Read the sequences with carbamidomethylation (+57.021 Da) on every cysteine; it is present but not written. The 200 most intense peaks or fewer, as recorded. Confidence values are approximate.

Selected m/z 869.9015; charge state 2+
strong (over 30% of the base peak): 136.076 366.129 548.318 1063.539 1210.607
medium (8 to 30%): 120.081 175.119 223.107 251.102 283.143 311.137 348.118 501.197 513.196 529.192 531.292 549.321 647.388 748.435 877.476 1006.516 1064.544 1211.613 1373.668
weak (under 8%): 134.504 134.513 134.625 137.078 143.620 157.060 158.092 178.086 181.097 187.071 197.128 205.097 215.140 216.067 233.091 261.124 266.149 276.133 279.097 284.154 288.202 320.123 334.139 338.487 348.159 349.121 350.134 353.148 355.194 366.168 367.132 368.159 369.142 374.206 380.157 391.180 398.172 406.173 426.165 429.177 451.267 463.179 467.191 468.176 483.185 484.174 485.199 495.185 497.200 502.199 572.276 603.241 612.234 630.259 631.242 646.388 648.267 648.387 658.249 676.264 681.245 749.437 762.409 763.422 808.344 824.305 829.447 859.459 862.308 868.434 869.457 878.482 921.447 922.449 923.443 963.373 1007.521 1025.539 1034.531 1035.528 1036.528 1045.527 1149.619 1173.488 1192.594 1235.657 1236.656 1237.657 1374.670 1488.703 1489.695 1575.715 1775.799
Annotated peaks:
120.08,imm F
136.08,imm Y
137.08,imm Y iso1
158.09,y1-NH3
175.12,y1
187.07,internal GE
197.13,internal VP
205.10,internal FG
223.11,a2
233.09,b2-H2O
251.10,b2
261.12,internal PY
279.10,internal DY
283.14,internal YF-CO
288.20,y2
311.14,internal YF
334.14,internal FGE
348.12,b3-H2O
349.12,b3-H2O iso1
366.13,b3
367.13,b3 iso1
368.16,internal YFG
374.21,internal PYL
426.17,internal DYF
451.27,y3
463.18,internal FGEE
483.19,internal DYFG
497.20,internal YFGE
501.20,a4
502.20,a4 iso1
513.20,internal SDYF
529.19,b4
531.29,y4-NH3
548.32,y4
549.32,y4 iso1
647.39,y5
648.27,a5
648.39,y5 iso1
658.25,b5-H2O
676.26,b5
748.44,y6
749.44,y6 iso1
859.46,y7-H2O
877.48,y7
878.48,y7 iso1
1006.52,y8
1007.52,y8 iso1
1045.53,y9-H2O
1063.54,y9
1064.54,y9 iso1
1192.59,y10-H2O
1210.61,y10
1211.61,y10 iso1
1373.67,y11
1374.67,y11 iso1
1488.70,y12
1489.70,y12 iso1
Sequences that fit:
1. YSDYFGEETVPYLR | 99%
Modifications: none
Formula: C81H111N17O26
Monoisotopic mass: 1737.7886 Da
Precursor mass error: -0.1 ppm
Explained intensity: 87%
Bonds covered: 12 of 13
From protein: Phycobiliprotein ApcE (Osc7112_1820, K9VFL6)
Precursor neutral mass: 1737.788 Da
Cleavage: one end was not made by the enzyme
Order not fixed by the main ion series: Y1-S2

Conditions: The proteins underwent trypsin digestion. The spectra come from Q Exactive, and fragmentation was by HCD.